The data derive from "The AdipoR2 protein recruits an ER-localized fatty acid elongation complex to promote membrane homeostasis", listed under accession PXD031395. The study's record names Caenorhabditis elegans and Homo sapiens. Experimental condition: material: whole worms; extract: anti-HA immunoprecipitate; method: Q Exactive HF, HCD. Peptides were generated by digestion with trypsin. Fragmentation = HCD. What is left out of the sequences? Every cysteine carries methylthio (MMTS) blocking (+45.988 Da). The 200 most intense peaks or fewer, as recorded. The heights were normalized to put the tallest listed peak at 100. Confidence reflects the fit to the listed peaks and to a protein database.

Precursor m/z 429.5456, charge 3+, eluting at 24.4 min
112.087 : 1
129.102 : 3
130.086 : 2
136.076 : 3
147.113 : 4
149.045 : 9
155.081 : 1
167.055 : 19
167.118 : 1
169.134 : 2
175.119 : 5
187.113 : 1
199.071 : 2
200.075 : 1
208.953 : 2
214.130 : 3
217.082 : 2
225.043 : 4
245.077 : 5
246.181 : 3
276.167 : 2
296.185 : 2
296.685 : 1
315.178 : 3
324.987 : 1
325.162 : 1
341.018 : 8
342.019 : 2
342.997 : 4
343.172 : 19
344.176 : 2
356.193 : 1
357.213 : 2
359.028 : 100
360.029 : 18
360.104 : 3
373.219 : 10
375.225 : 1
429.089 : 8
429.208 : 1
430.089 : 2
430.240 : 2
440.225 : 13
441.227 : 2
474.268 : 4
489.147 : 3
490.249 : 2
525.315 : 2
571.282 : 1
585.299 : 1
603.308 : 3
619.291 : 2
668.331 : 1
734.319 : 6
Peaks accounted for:
| m/z | ion |
|---|---|
| 112.087 | imm. R-NH3 |
| 129.102 | y1-H2O |
| 130.086 | y1-NH3 |
| 147.113 | y1 |
| 214.130 | b2 |
| 246.181 | y2 |
| 315.178 | a3 |
| 325.162 | b3-H2O |
| 343.172 | b3 |
| 344.176 | b3 M+1 |
| 357.213 | y3-H2O |
| 360.104 | int. DED |
| 375.225 | y3 |
| 440.225 | b4 |
| 441.227 | b4 M+1 |
| 489.147 | int. DEDE |
| 490.249 | y4 |
| 619.291 | y5 |
| 668.331 | b6 |
| 734.319 | y6 |
Potential peptides:
1) RGEPLDEDEVK (0.99)
Elemental formula: C53H87N15O22; Monoisotopic mass: 1285.6150 Da; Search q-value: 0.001; Neutral mass: 1285.615 Da